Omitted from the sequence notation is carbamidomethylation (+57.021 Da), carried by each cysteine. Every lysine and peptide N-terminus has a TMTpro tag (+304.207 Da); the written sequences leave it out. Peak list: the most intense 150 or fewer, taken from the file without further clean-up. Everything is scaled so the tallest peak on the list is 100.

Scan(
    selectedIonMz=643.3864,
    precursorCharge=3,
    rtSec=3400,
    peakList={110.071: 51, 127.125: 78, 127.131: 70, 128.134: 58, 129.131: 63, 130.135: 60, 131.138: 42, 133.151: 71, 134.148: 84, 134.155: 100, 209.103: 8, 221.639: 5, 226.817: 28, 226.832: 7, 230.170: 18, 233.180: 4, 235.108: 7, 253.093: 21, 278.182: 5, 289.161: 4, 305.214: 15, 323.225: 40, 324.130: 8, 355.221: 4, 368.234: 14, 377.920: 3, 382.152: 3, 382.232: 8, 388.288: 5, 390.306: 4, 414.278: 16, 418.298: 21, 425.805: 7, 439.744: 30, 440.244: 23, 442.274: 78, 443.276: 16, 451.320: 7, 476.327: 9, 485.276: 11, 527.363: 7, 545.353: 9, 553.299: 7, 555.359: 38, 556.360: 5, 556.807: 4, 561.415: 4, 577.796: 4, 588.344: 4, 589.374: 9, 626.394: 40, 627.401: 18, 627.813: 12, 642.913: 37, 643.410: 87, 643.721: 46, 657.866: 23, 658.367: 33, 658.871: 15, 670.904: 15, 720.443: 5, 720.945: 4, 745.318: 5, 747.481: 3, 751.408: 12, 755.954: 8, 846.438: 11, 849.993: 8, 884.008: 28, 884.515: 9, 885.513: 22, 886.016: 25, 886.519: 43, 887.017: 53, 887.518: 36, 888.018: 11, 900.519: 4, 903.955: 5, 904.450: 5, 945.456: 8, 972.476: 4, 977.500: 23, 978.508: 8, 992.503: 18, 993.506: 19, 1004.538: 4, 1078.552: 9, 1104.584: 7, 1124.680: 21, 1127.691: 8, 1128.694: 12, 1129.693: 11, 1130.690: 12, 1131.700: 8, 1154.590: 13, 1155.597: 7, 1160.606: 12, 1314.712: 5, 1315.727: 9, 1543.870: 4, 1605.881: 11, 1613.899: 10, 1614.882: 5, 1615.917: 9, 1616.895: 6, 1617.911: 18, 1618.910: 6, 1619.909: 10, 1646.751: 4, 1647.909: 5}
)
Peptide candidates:
1. LKTPEYVATAAR: very likely
Mods: only the fixed ones
Monoisotopic mass: 1927.1388 Da
Precursor error: -0.7 ppm
Matched intensity: 37%
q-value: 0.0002
Protein match: Putative collagenase (Bd0923, Q6MPD3)
Location: 230-241
Protein's organism: Bdellovibrio bacteriovorus
Order not fixed by the main ion series: P4-E5, T9-R12
Peak assignments:
127.125  reporter ion
127.131  reporter ion
128.134  reporter ion
129.131  reporter ion
130.135  reporter ion
131.138  reporter ion
133.151  reporter ion
134.148  reporter ion
134.155  reporter ion
305.214  intact tag
390.306  a1
418.298  b1
425.805  b2²⁺
476.327  b3²⁺
588.344  y6
589.374  b5²⁺
670.904  b6²⁺
720.443  b7²⁺
720.945  b7²⁺ M+1
751.408  y7
755.954  b8²⁺
977.500  y9
978.508  y9 M+1
1078.552  y10

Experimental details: Taxonomy: Bdellovibrio bacteriovorus HD100. Conditions of this sample: strain: HD100 and K-12 MG1655; material: cell pellet; genotype: wild type; medium: Ca/HEPES buffer. Digestion protease: trypsin. These spectra were measured on Orbitrap Fusion Lumos.